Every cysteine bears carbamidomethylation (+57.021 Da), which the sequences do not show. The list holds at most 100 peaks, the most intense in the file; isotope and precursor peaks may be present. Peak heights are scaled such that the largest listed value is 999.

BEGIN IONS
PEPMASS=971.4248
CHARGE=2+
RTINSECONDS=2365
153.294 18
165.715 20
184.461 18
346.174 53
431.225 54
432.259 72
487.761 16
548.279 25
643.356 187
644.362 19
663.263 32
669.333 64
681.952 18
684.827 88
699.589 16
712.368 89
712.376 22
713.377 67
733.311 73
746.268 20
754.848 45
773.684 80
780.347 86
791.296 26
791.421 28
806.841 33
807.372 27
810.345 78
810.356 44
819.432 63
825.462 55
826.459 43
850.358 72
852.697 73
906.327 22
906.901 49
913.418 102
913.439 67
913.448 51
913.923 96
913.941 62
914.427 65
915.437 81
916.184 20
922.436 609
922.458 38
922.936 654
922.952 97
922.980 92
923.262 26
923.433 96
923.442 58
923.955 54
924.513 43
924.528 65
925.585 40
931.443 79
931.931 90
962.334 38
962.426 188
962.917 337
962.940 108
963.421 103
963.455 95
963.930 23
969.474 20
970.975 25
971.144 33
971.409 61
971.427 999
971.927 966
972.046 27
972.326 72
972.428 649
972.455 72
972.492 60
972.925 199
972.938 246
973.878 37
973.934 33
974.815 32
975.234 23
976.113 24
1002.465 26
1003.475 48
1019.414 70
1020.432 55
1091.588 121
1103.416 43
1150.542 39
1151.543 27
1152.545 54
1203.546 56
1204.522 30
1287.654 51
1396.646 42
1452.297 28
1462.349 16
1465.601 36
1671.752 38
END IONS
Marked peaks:
* 432.259 = y(3)
* 643.356 = y(5)
* 810.345 = y(6)
* 1465.601 = y(11)
* 733.311 = y(11) 2+
* 806.841 = y(12) 2+
* 850.358 = y(13) 2+
* 906.901 = y(14) 2+
* 548.279 = b(5)
* 791.296 = b(6)
* 1019.414 = b(8)
* 712.376 = y(6)-H3PO4
* 825.462 = y(7)-H3PO4
* 924.528 = y(8)-H3PO4
* 922.436 = prec-H3PO4 2+
* 962.426 = prec-H2O 2+
* 962.917 = prec-NH3 2+
* 971.427 = prec 2+
* 644.362 = y(5) iso1
* 826.459 = y(7)-H3PO4 iso1
* 922.936 = prec-H3PO4 2+ iso1
* 963.421 = prec-NH3 2+ iso1
* 963.930 = prec-NH3 2+ iso2
* 971.927 = prec 2+ iso1
* 972.428 = prec 2+ iso2
* 972.925 = prec 2+ iso3
Ranking:
1. EISFAY[Phospho]EVLS[Phospho]NPEKR, confident
Modified residues: phosphorylation on Y6 and phosphorylation on S10
Cleavages seen: 10 of 14
Protein: DnaJ homolog subfamily A member 2 (DNAJA2, O60884)
Organism: Homo sapiens
Observed mass: 1940.835 Da

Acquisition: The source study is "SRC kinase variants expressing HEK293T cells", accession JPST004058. The sample was prepared from Homo sapiens. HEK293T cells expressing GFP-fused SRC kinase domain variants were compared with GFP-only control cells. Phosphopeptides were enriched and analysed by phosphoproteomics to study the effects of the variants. The sample: strain: HEK293T; material: cell lysate; extract: TiO2 phosphopeptide enrichment. The digestion used trypsin.